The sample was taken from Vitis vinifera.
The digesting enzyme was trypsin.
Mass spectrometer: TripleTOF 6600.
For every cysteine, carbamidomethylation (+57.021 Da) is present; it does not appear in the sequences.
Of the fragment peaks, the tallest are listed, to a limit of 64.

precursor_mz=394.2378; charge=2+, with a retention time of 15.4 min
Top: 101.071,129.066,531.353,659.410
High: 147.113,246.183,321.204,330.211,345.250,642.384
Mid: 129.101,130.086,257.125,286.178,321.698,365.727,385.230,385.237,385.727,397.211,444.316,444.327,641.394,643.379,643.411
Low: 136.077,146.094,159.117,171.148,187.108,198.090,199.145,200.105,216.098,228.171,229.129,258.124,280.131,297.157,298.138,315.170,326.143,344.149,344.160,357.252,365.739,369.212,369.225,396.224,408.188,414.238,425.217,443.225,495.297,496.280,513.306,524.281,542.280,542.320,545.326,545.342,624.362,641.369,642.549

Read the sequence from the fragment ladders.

The precursor, m/z 394.2378 with charge state 2+, has neutral mass 786.461 Da.

y ladder as read from the C-terminus, with water plus a proton (19.018) as the base:
y1 147.113: +128.095 = K
y2 246.183: +99.070 = V
y3 345.250: +99.067 = V
y4 444.316: +99.066 = V
y5 531.353: +87.037 = S
y6 659.410: +128.057 = Q
Taking the last y ion from MH+ leaves 128.06 = possibly Q, or A + G (order not shown)

The b-ion series, read from the N-terminus, with a start of 1.007 (one proton):
b? 129.066: +128.059 = possibly Q, or A + G (order not shown)
b? 257.125: +128.059 = Q
b? 344.160: +87.035 = S
b? 443.225: +99.065 = V
b? 641.369: +198.144 = a gap consistent with V + V
Delta (MH+ - H2O - last b): 128.09 = K

These singly charged ions give only part of the sequence: <gap 128.059>QSVVVK.

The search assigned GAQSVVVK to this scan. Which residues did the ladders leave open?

The gap of 128.059 is GA, calculated 128.059.
Its calculated mass is 786.460 Da, and the precursor gives 786.461.

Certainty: very strong, 99%
Peak annotations: 101.071 a2; 129.066 b2; 129.101 y1-H2O; 130.086 y1-NH3; 147.113 y1; 171.148 internal VV-CO; 187.108 internal SV; 198.090 internal QS-H2O; 199.145 internal VV; 200.105 internal AQ; 216.098 internal QS; 228.171 y2-H2O; 229.129 a3; 246.183 y2; 257.125 b3; 258.124 b3 M+1; 286.178 internal SVV; 297.157 internal QSV-H2O; 315.170 internal QSV; 321.204 y6-H2O++; 321.698 y6-NH3++; 326.143 b4-H2O; 330.211 y6++; 344.160 b4; 345.250 y3; 365.727 y7++; 385.230 p-H2O++; 385.727 p-NH3++; 414.238 internal QSVV; 425.217 b5-H2O; 443.225 b5; 444.316 y4; 524.281 b6-H2O; 531.353 y5; 641.369 b7; 641.394 y6-H2O; 642.384 y6-NH3; 643.379 y6-NH3 M+1; 659.410 y6